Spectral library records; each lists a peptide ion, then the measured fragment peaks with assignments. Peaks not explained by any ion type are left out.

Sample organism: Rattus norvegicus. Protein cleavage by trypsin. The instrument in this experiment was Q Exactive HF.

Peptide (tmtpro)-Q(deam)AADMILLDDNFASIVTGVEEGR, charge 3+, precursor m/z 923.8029
120.081 9 imm F
158.092 2 y1-NH3+
175.119 4 y1+
199.180 3 internal-IL-CO
201.123 2 internal-SI
227.175 3 internal-IL
229.118 2 internal-LD
230.077 2 internal-DN
232.140 9 y2+
262.118 2 internal-NF
305.214 2 whole tag
342.202 3 internal-LLD
344.143 2 internal-LDD
345.104 3 internal-DDN
361.183 7 y3+
377.146 2 internal-DNF
434.257 4 b1+
457.229 3 internal-LLDD
458.189 3 internal-LDDN
490.225 12 y4+
492.172 3 internal-DDNF
505.294 4 b2+
576.331 5 b3+
589.294 3 y5+
646.315 21 y6+
691.358 50 b4+
747.363 33 y7+
794.404 2 a5+
822.398 96 b5+
846.431 43 y8+
907.488 6 a6+
917.470 2 b6-H2O+
935.482 100 b6+
959.516 17 y9+
1028.533 2 y10-H2O+
1046.548 42 y10+
1048.566 60 b7+
1099.575 3 y11-H2O+
1117.585 43 y11+
1161.651 16 b8+
1264.653 12 y12+
1276.679 6 b9+
1378.697 9 y13+
1391.705 5 b10+
1476.697 2 y14-NH3+
1493.723 7 y14+
1505.747 5 b11+
1591.726 5 y15-NH3+
1608.750 14 y15+
1634.804 4 b12-H2O+
1652.816 29 b12+
1706.833 2 b13-NH3+
1721.835 6 y16+
Assignment confidence: almost certain

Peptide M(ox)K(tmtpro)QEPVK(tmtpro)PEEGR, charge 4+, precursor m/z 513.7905
175.119 2 y1+
230.114 2 internal-QE-CO
232.140 9 y2+
240.098 3 internal-QE-H2O
258.109 4 internal-QE
294.143 6 y5++
305.214 20 whole tag
346.193 2 b3-NH3++
361.183 6 y3+
419.226 2 b4++
490.225 2 y4+
516.346 10 b2-CH4SO+
580.344 23 b2+
587.278 28 y5+
629.431 5 internal-PVK(tmtpro)
635.706 2 y11+++
644.405 14 b3-CH4SO+
690.408 2 internal-K(tmtpro)QE
708.403 23 b3+
727.900 2 y10-H2O++
773.447 2 b8-NH3++
1019.580 13 y6+
1118.650 5 y7+
1215.701 100 y8+
1326.733 7 y9-H2O+
1344.744 12 y9+
1455.781 8 y10-NH3+
1472.806 7 y10+
Assignment confidence: almost certain

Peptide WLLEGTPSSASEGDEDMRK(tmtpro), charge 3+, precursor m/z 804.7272
159.092 12 imm W
185.092 1 internal-PS
199.180 2 internal-LL-CO
215.139 4 internal-LE-CO
227.175 2 internal-LL
243.134 5 internal-LE
272.176 36 a2+
300.170 20 b2+
305.214 2 whole tag
413.255 4 b3+
451.320 3 y1+
738.462 17 y3+
853.488 2 y4+
982.531 9 y5+
1154.579 10 y7+
1283.624 4 y8+
1370.656 11 y9+
1441.693 8 y10+
1528.724 12 y11+
1597.743 2 y12-H2O+
1615.755 15 y12+
1694.792 9 y13-H2O+
1712.807 100 y13+
1795.843 2 y14-H2O+
1813.855 8 y14+
1852.866 8 y15-H2O+
1870.876 25 y15+
1981.908 8 y16-H2O+
1999.920 16 y16+
2094.993 4 y17-H2O+
2113.004 13 y17+
Assignment confidence: almost certain

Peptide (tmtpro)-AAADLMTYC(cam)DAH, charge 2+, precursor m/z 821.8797
110.071 50 imm H
136.076 18 imm Y
156.077 100 y1+
209.103 6 y2-H2O+
227.114 28 y2+
237.123 4 internal-TY-CO
265.118 2 internal-TY
276.065 6 internal-C(cam)D
305.214 5 whole tag
324.103 3 internal-YC(cam)
342.141 12 y3+
347.102 4 internal-C(cam)DA
348.257 4 a1+
376.251 16 b1+
439.128 7 internal-YC(cam)D
447.288 11 b2+
484.161 3 y4-H2O+
502.171 17 y4+
518.326 10 b3+
540.176 3 internal-TYC(cam)D
633.353 60 b4+
665.235 13 y5+
718.442 4 a5+
746.437 66 b5+
748.271 3 y6-H2O+
766.283 14 y6+
849.482 5 a6+
877.477 40 b6+
897.322 7 y7+
950.529 3 a7+
960.514 28 b7-H2O+
978.525 31 b7+
1010.407 8 y8+
1113.594 4 a8+
1123.578 9 b8-H2O+
1125.433 3 y9+
1141.589 6 b8+
1196.471 2 y10+
1267.508 4 y11+
1273.625 2 a9+
1301.620 3 b9+
1416.646 20 b10+
1487.669 7 b11+
1642.751 30 p+
Assignment confidence: almost certain